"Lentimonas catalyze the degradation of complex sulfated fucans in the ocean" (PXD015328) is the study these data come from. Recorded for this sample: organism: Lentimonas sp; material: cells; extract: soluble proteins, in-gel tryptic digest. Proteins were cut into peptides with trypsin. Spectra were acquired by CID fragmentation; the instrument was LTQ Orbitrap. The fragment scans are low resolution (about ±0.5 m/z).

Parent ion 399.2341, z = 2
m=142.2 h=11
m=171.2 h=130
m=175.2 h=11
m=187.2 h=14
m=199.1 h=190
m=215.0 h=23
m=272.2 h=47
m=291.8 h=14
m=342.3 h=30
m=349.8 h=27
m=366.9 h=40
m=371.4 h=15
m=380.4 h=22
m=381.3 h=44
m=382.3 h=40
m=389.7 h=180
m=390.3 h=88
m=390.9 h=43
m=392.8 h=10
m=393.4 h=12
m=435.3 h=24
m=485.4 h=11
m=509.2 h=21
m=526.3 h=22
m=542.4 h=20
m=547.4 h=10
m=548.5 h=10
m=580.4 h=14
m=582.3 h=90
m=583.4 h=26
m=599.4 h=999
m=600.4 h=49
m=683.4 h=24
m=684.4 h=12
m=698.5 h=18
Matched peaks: 175.2 = y(1); 272.2 = y(2); 542.4 = y(5); 599.4 = y(6); 349.8 = y(7)^2; 199.1 = b(2); 526.3 = b(6); 582.3 = y(6)-NH3; 171.2 = a(2); 390.3 = parent-H2O^2; 583.4 = y(6)-NH3 isotope; 600.4 = y(6) isotope
Ranked matches:
  VVGGNVPR, 99%
Modified residues: none | Molecular formula: C34H60N12O10 | Theoretical neutral mass: 796.4555 Da | Explained intensity: 73% | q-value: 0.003 | Measured neutral mass: 796.454 Da | Order not shown by the fragments: G4-V6